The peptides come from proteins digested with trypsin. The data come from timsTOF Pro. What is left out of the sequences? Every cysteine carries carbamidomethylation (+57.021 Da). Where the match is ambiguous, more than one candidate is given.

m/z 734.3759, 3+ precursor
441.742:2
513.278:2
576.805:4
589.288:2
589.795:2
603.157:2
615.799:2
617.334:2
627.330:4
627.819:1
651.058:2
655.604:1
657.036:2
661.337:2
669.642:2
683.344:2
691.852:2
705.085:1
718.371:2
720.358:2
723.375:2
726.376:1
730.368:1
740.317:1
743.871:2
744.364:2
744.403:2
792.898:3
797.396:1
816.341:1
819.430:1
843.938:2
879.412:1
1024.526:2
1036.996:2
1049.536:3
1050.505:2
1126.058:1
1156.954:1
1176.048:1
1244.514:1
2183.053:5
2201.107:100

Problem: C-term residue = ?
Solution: Lysine [K].

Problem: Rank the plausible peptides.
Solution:
- KEEQKAPAAAQTETTAAEAQK: 99%

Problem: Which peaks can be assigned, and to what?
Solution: 441.742 -> b8++ | 576.805 -> b11++ | 589.288 -> y11++ | 615.799 -> y12-H2O++ | 617.334 -> y6 | 627.330 -> b12++ | 683.344 -> b13-NH3++ | 691.852 -> b13++ | 718.371 -> y7 | 744.364 -> y15++ | 792.898 -> b15++ | 819.430 -> y8 | 843.938 -> y17++ | 1024.526 -> b10 | 1036.996 -> y20++ | 2201.107 -> p

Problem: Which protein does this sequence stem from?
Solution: DUF4369 domain-containing protein (SAMN05444388_103247, A0A1M5KXE3), residues 234 to 254.

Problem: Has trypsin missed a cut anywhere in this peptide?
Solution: 2 missed, following K1 and K5.

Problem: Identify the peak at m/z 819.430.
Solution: m/z 819.430 corresponds to y8, i.e. the last 8 residues (TTAAEAQK), charge 1+.